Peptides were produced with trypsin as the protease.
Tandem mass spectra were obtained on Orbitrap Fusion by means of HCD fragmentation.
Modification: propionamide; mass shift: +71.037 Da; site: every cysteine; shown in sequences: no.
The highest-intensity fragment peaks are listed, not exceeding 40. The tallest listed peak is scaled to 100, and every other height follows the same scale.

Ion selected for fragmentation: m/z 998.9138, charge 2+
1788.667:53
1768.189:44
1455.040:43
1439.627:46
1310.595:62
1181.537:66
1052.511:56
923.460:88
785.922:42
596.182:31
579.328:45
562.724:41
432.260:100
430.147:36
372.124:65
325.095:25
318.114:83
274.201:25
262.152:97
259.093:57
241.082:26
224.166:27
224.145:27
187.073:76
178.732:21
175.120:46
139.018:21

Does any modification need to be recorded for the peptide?
Yes (cyclisation to pyroglutamate on the N-terminus).

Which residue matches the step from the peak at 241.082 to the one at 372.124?
Peak-to-peak difference 131.042; matches methionine (M), residue mass 131.040.

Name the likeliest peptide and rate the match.
[-17.0265]-QEMGEEEEENETFGLSR (secure)

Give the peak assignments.
175.120: y1
262.152: y2
432.260: y4
579.328: y5
923.460: y8
1052.511: y9
1181.537: y10
1310.595: y11
1439.627: y12
241.082: b2
372.124: b3
187.073: internal-GE
259.093: internal-EE
318.114: internal-EMG

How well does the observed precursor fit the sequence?
Error in ppm: +6.3 (calculated m/z 998.9075).